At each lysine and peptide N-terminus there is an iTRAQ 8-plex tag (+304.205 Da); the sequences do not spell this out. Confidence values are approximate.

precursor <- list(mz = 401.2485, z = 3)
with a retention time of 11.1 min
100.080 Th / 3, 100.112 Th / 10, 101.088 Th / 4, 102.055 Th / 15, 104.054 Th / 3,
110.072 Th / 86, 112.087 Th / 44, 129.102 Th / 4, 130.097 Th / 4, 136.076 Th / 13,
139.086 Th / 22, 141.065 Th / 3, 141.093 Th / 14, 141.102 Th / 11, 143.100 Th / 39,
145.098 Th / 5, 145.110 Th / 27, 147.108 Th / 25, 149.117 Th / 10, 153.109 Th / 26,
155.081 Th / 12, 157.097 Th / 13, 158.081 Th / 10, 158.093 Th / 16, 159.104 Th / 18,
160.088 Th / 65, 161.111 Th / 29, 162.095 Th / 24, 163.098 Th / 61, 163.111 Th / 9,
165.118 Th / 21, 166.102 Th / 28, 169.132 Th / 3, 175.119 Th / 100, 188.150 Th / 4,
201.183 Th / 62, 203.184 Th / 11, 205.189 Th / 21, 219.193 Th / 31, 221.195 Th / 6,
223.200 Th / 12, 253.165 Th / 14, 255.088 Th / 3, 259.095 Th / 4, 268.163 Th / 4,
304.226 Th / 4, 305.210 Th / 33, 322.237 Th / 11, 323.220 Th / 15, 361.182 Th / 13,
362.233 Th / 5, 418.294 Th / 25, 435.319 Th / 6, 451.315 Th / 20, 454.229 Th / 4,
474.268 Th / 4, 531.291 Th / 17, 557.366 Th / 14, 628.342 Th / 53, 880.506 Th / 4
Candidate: LRPGLGER, probability 0.99
Precursor mass error: -0.7 ppm; Intensity explained: 29%; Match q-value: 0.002; Observed mass: 1200.724 Da
Fragment matches: [(102.06, "immonium E"), (112.09, "immonium R-NH3"), (158.09, "y1-NH3"), (175.12, "y1"), (305.21, "cleaved tag"), (361.18, "y3"), (418.29, "b1"), (454.23, "int. PGLGE"), (474.27, "y4"), (531.29, "y5"), (557.37, "b2-NH3"), (628.34, "y6")]

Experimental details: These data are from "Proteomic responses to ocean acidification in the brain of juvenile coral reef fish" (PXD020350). The sample analysed here came from Acanthochromis polyacanthus. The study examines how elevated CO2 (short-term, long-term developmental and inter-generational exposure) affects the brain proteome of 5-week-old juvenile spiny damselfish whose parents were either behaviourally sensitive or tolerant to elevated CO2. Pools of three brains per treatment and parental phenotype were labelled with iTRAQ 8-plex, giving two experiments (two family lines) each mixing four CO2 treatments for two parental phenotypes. Conditions of this sample: material: whole brain; time: juvenile, 5 weeks old; extract: protein, tryptic peptides, SCX fractionated; mixed channels: control and elevated CO2 (short-term, long-term, inter-generational) for sensitive and tolerant parental phenotypes. Proteolytic enzyme: trypsin. The peptides were measured on Q Exactive HF.